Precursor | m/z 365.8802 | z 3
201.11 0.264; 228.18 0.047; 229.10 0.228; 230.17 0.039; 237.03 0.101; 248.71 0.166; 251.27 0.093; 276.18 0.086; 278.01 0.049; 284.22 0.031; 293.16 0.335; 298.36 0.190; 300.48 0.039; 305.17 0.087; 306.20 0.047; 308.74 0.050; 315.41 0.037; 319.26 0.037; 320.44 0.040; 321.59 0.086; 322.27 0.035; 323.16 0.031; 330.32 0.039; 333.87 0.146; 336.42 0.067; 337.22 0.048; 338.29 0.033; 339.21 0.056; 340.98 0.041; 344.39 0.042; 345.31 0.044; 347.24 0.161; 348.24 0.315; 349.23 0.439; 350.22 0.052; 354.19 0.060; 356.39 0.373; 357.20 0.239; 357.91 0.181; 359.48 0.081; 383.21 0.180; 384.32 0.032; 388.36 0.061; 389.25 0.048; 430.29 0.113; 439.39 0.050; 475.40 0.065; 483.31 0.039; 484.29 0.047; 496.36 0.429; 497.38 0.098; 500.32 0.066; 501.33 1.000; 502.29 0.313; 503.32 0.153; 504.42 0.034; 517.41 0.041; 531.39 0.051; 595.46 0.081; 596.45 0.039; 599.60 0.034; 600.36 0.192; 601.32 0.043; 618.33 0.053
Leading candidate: RTGN(+0.98)AVLVHK
Chance of being right: 0.95
Alternatives: none in contention
Elemental formula: C47H82N16O14
Precursor mass error: -0.8 ppm
Intensity explained: 44%
Backbone bonds with an ion: 5 of 9
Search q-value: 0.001
Observed mass: 1094.619 Da
Peak identities:
248.71 → y4^2
251.27 → b5^2
284.22 → y2
298.36 → y5^2
333.87 → y6^2
348.24 → b7-H2O^2
383.21 → y3
384.32 → y3 iso1
430.29 → b4
496.36 → y4
497.38 → y4 iso1
501.33 → b5
502.29 → b5 iso1
595.46 → y5
596.45 → y5 iso1
600.36 → b6
601.32 → b6 iso1

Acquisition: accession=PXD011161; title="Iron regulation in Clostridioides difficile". The sample comes from Clostridioides difficile 050-P50-2011. Recorded for this sample: material: cells (cytoplasmic proteome); genotype: wild type; treatment: high iron; dose: 15 µM iron; time: exponential growth phase; medium: Clostridium difficile minimal medium (CDMM). Proteins were cut into peptides with trypsin. Instrument and fragmentation method: LTQ Orbitrap Elite, CID. Low-resolution MS/MS; allow 0.5 m/z on fragment masses.